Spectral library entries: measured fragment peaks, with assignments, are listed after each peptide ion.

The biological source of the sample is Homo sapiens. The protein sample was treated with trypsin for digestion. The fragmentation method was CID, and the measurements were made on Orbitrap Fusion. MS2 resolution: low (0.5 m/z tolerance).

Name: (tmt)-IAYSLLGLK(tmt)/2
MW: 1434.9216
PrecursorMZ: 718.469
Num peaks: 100
229.23 30
230.15 408
315.25 204 a1
316.18 26
342.24 39
343.31 368 b1
344.15 34
375.28 25
376.32 523 y1
377.28 43 y1 M+1
386.30 46 a2
413.29 32
414.30 442 b2
415.18 42 b2 M+1
489.34 175 y2
490.33 27 y2 M+1
545.51 52
546.45 999 y3
547.42 140
549.40 85 a3
577.45 424 b3
578.49 61 b3 M+1
600.65 24
630.82 28
636.49 86
639.75 87
641.05 38
646.34 59 b4-H2O
659.49 578 y4
660.57 122 y4 M+1
663.30 29
664.46 348 b4
665.51 59 b4 M+1
676.97 46
689.45 27
696.17 31
697.06 27
700.52 51
701.59 128
702.64 42
709.53 304 precursor-H2O++
710.31 37
711.79 25
712.44 24
735.50 87
749.54 56 a5
759.58 129 b5-H2O
760.45 48 b5-H2O M+1
770.81 26
772.57 211 y5
773.60 58 y5 M+1
776.47 25
777.51 501 b5
778.45 127 b5 M+1
790.47 33
803.03 28
803.77 31
820.47 25
823.28 32
824.21 27
830.74 48
831.71 77
832.52 46
837.30 27
842.67 32 y6-NH3
858.48 46
859.62 472 y6
860.66 117 y6 M+1
862.69 38
876.65 32
889.76 30
890.58 590 b6
891.65 140 b6 M+1
892.69 32
904.56 38
913.76 35
919.83 32
925.32 28
944.35 38
947.64 347 b7
948.67 66 b7 M+1
1022.69 489 y7
1023.72 104 y7 M+1
1032.70 69 a8
1060.69 274 b8
1061.73 66 b8 M+1
1078.77 29
1092.66 38
1093.74 692 y8
1094.72 200 y8 M+1
1095.65 31
1206.82 152
1207.76 57
1260.99 27
1261.97 38
1277.84 184
1278.89 500
1279.82 202
1280.83 205
1281.90 75
Match probability: 0.99

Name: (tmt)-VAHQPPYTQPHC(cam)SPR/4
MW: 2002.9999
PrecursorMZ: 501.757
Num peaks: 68
209.08 11
230.15 17
235.18 10
255.23 20
269.22 49
277.74 149
319.30 65
332.59 21
333.20 492 b4++
333.83 169
359.13 18
363.48 11
372.85 22
376.05 19
377.29 77
381.75 25
395.36 11
400.24 68 b2
401.20 13 b2 M+1
415.08 87 y10+++
432.45 11
441.46 20
447.40 829 y11+++
448.22 67
470.82 12
475.30 23
478.30 10
481.20 55
484.15 259 y12-H2O+++
485.07 18
486.73 33
490.22 44
492.03 41
493.21 71
493.89 35
496.27 16
497.43 15
509.30 17
515.00 29
519.24 44
520.26 14
536.45 12
537.31 289 b3
538.36 76 b3 M+1
539.41 14
544.91 18
553.52 20
573.21 17
587.31 11
604.51 12
608.92 17
617.06 19
617.81 43
622.00 157 y10++
622.75 52
626.44 36 b9++
627.46 12
661.81 38
665.43 205 b4
666.41 70 b4 M+1
670.49 999 y11++
671.47 264
673.89 34
674.76 12
725.97 32
753.40 39 y6
754.35 20 y6 M+1
847.53 11
Match probability: 0.99

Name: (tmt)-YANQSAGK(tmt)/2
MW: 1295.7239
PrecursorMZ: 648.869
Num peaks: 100
230.14 343
231.07 34
331.23 44
365.24 69 a1
376.35 146 y1
377.27 27 y1 M+1
393.24 250 b1
394.27 64 b1 M+1
418.29 33
433.28 165 y2
434.29 74
436.33 39 a2
464.28 177 b2
465.18 51 b2 M+1
477.35 999
478.33 248
479.49 33
504.36 128 y3
505.27 82
553.14 25
564.97 160
570.05 59
571.51 31
578.40 131 b3
579.39 79
580.48 25
591.40 235 y4
592.34 256
593.45 47
594.71 27
595.44 45
596.30 25
606.33 61
607.46 36
614.04 79
616.66 98
617.54 149
618.67 48
623.02 52
625.50 34
627.04 100
627.88 32
628.74 76
631.22 153
632.25 40
634.04 71
635.10 32
636.94 35
637.87 32
640.19 838 precursor-H2O++
641.02 460
642.13 27
664.39 24
678.46 53
679.37 30
688.43 26 b4-H2O
691.58 27
701.29 27
702.47 44
703.39 30
705.47 86
706.34 153 b4
707.41 75 b4 M+1
708.28 26
719.48 66 y5
720.39 35 y5 M+1
724.35 50
793.47 130 b5
794.43 50 b5 M+1
820.42 751
821.46 388
822.53 73
833.47 170 y6
834.49 120
835.37 24
846.43 32 b6-H2O
864.43 120 b6
865.48 54 b6 M+1
879.51 43
904.50 288 y7
905.49 166 y7 M+1
906.36 54
921.46 67 b7
922.45 59
939.45 70
940.55 53
966.56 68
967.48 38
1067.52 108
1068.58 113
1121.59 33
1122.56 68
1124.54 30
1125.56 30
1138.59 165
1139.64 493
1140.59 322
1141.58 295
1142.64 239
1143.62 70
Match probability: 0.99

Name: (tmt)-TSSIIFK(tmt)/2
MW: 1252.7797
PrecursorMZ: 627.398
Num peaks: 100
229.15 19
230.21 330
248.33 18
287.20 31
303.30 31 a1
304.24 26
331.23 197 b1
343.19 36
366.16 20
376.25 447 y1
377.22 95 y1 M+1
380.08 22
390.30 53 a2
418.23 174 b2
419.17 35 b2 M+1
464.18 31
469.40 25
475.15 20
477.22 40 a3
478.22 22
481.64 38
487.41 60
488.41 19
504.29 20
505.31 315 b3
506.30 68
522.48 40
523.37 562 y2
524.38 107 y2 M+1
527.70 19
533.68 21
549.14 33
563.26 38
564.21 22
573.33 18
588.69 22
590.44 93
591.36 63
595.22 30
596.76 26
600.43 89 b4-H2O
601.45 39 b4-H2O M+1
603.39 23
604.28 44
605.45 264
609.44 117
612.62 82
617.09 73
618.39 999
619.37 113
636.35 417 y3
637.38 131 y3 M+1
638.65 36
650.28 20
690.64 38
692.68 20
703.40 33
708.13 20
730.43 36
731.45 432 b5
732.43 135 b5 M+1
736.62 17
747.51 26
749.50 163 y4
750.56 58 y4 M+1
752.38 20
778.19 29
790.23 28
820.39 24
836.54 169 y5
837.53 67 y5 M+1
850.72 18
854.50 23
861.58 17
876.38 37
877.63 27
878.53 197 b6
879.58 94 b6 M+1
895.37 50
896.57 80
897.36 26
910.56 27
911.53 40
923.58 242 y6
924.58 102 y6 M+1
1023.56 29
1024.57 199
1025.66 120
1061.60 58
1063.69 30
1078.56 54
1079.60 47
1080.62 26
1094.64 64
1095.70 373
1096.70 689
1097.65 350
1098.65 402
1099.72 229
1100.69 26
Match probability: 0.99